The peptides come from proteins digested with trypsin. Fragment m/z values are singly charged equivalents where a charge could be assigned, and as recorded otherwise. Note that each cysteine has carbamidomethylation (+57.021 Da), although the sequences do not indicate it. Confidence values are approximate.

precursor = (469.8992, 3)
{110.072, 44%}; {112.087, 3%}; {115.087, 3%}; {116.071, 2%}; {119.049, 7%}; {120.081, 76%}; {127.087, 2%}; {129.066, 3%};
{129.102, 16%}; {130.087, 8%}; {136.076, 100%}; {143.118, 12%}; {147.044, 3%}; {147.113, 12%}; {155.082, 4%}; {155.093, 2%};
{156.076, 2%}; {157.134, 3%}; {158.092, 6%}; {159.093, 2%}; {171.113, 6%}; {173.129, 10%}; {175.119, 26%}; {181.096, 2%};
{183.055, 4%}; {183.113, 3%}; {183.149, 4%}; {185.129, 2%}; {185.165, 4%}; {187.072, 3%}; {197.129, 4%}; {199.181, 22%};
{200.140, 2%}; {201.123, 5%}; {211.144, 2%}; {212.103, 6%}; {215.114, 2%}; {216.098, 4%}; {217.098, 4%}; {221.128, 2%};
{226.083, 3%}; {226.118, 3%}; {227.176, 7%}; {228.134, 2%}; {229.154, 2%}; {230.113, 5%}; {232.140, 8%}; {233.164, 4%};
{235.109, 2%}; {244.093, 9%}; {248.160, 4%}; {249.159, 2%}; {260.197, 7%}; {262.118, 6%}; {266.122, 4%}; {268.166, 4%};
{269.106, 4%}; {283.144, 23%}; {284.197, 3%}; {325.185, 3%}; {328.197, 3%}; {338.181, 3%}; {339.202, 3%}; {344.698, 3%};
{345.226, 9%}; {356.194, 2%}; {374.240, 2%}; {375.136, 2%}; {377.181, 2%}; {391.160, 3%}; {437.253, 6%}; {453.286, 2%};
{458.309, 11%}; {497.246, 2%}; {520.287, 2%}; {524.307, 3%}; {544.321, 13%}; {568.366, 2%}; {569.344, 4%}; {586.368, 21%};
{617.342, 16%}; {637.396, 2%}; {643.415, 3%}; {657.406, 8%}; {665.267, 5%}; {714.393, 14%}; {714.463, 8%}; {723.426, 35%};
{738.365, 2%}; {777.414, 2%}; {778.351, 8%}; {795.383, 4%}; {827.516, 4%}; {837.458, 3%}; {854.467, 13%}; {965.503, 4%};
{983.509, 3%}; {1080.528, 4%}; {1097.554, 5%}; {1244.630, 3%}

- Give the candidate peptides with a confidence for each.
  YFNEMHQILGR, confident, 99%

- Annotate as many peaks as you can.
  175.119 (y1 +R), 232.140 (y2 +G), 345.226 (y3 +L), 458.309 (y4 +I), 586.368 (y5 +Q), 723.426 (y6 +H), 854.467 (y7 +M), 983.509 (y8 +E), 1097.554 (y9 +N), 1244.630 (y10 +F), 158.092 (y1-NH3), 215.114 (y2-NH3), 328.197 (y3-NH3), 569.344 (y5-NH3), 965.503 (y8-H2O), 1080.528 (y9-NH3), 283.144 (a2), 143.118 (int. LG-CO), 171.113 (int. LG), 199.181 (int. IL-CO), 216.098 (int. NE-CO), 226.083 (int. NE-H2O), 227.176 (int. IL), 244.093 (int. NE), 262.118 (int. FN), 269.106 (int. MH), 284.197 (int. ILG), 375.136 (int. NEM), 391.160 (int. FNE), 110.072 (H immonium), 112.087 (R-NH3 immonium), 120.081 (F immonium), 136.076 (Y immonium)